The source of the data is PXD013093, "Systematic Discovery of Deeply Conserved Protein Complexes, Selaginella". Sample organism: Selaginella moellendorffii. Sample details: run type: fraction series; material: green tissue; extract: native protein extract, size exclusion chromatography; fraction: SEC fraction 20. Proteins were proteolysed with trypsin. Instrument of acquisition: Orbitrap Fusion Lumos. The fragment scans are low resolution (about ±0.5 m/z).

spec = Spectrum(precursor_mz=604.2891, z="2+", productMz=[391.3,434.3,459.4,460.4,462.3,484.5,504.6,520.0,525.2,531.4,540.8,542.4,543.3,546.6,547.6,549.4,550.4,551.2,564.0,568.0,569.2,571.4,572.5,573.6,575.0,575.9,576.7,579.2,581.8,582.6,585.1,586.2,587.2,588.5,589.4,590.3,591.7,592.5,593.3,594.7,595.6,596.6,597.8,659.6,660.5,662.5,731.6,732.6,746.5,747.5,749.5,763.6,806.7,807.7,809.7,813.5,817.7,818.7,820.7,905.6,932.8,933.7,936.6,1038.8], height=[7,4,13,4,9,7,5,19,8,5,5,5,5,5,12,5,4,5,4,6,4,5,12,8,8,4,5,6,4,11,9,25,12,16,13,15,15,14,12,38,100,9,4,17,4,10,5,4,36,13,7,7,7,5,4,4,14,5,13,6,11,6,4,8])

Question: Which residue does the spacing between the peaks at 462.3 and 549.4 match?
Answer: A gap of 87.1 fits serine (S), residue mass 87.0.

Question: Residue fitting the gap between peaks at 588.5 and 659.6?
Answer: The gap equals 71.1 and corresponds to alanine (A), which has a residue mass of 71.0.

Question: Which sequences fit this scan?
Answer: FGADASAEGVQR (prob. 99%)

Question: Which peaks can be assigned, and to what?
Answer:
391.3 b4
434.3 a5
459.4 y4
460.4 y4 13C
462.3 b5
531.4 b6-H2O
549.4 b6
588.5 y5
595.6 prec-H2O 2+
659.6 y6
660.5 y6 13C
731.6 b8-H2O
746.5 y7
747.5 y7 13C
749.5 b8
817.7 y8
818.7 y8 13C
905.6 b10
932.8 y9
933.7 y9 13C

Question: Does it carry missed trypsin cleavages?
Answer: There are none.

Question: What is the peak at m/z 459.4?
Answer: The signal at m/z 459.4 is annotated y4: the last 4 residues (GVQR), charge 1+.

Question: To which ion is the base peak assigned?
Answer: That peak, m/z 595.6, is prec-H2O 2+: the whole peptide after loss of water.